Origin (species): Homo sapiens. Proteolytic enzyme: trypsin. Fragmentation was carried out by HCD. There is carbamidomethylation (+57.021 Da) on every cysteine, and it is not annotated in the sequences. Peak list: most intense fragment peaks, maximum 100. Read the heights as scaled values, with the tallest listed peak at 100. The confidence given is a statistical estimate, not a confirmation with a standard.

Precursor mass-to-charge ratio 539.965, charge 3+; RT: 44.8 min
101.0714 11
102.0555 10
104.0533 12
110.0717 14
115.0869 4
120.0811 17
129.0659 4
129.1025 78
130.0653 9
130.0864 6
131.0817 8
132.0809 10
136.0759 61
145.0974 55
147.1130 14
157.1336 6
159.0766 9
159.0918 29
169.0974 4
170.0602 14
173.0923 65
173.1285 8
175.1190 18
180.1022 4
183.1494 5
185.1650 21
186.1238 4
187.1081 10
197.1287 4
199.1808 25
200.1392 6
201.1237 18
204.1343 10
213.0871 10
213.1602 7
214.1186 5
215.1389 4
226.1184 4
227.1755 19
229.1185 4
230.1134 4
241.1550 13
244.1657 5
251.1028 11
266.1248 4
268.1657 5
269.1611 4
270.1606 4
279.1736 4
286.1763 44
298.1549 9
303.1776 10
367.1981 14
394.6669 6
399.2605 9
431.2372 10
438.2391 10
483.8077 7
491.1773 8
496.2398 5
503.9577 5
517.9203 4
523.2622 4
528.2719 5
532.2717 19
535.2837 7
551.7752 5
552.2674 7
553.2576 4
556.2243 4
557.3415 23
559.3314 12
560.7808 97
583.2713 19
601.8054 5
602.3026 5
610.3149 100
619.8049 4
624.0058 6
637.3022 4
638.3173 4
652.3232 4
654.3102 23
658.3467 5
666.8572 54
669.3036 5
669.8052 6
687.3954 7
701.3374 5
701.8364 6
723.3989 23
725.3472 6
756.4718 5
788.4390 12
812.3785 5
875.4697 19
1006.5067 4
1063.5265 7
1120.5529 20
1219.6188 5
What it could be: {"TAILVGGMSTQKQQR": 0.99}
Chemical formula: C67H120N22O22S
Intensity explained: 54%
Bonds covered: 13 of 14
Source protein: ATP-dependent RNA helicase DDX24 (DDX24, Q9GZR7)
Taxon: Homo sapiens
Measured neutral mass: 1616.873 Da
Residues the ladder does not order: T1-A2
Annotated peaks:
y11^2 610.31
y10^2 560.78
b2 173.09
a2 145.10
y12^2 666.86
b3 286.18
int IL-CO 199.18
y13^2 723.40
int LV-CO 185.17
y10 1120.55
int IL 227.18
y9^2 532.27
y7 875.47
y1 175.12
y6 788.44
y4 559.33
imm M 104.05
imm Q 101.07
y3 431.24
y2 303.18
y7^2 438.24
b4 399.26
int LV 213.16
y10-NH3^2 552.27
y5 687.40
y9 1063.53
y11-NH3^2 iso1 602.30
b3-H2O 268.17
y11 1219.62
int VGG 214.12
y10-H2O^2 551.78
y11-NH3^2 601.81
int TQ 230.11
y9-H2O^2 523.26
y8 1006.51